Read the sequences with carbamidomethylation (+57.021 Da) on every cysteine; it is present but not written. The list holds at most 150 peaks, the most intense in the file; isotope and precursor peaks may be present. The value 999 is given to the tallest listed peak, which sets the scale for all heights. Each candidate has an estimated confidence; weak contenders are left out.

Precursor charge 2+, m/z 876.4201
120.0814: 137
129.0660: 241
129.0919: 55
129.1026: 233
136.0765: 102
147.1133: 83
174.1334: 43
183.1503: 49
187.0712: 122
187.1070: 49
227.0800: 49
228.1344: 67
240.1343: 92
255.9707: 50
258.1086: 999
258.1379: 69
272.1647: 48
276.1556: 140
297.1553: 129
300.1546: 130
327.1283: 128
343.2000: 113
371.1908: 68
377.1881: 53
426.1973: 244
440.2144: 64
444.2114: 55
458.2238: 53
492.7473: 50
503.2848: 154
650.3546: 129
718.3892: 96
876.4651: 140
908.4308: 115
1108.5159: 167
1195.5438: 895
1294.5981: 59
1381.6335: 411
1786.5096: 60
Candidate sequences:
  AGEISVSAEEEFNIEK (99%)
Modifications: none | Elemental formula: C75H118N18O30 | Calculated mass: 1750.8261 Da | Mass error: -0.3 ppm | Explained intensity: 75% | Backbone bonds with an ion: 11 of 15 | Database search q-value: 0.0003 | Taxon: Brachypodium distachyon | Residues whose order the peaks leave open: A1-G2, A8-E9, N13-I14
Marked peaks: 258.1086 -> b3, 1195.5438 -> y10, 1381.6335 -> y12, 129.0660 -> b2, 129.1026 -> y1-H2O, 1108.5159 -> y9, 503.2848 -> y4, 276.1556 -> y2, 120.0814 -> imm. F, 300.1546 -> GEI internal, 650.3546 -> y5, 187.0712 -> GE internal, 908.4308 -> y7, 343.2000 -> a4, 147.1133 -> y1, 371.1908 -> b4, 228.1344 -> NI internal, 440.2144 -> b5-H2O, 1294.5981 -> y11, 458.2238 -> b5, 187.1070 -> SV internal

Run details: The material is from Brachypodium distachyon. Recorded for this sample: material: leaf; health: healthy; extract: co-immunoprecipitation eluate, in-gel trypsin digest. Enzyme: trypsin. The instrument used was Q Exactive HF. Multiply charged fragments may be listed at their singly charged m/z, since the data were charge-deconvoluted.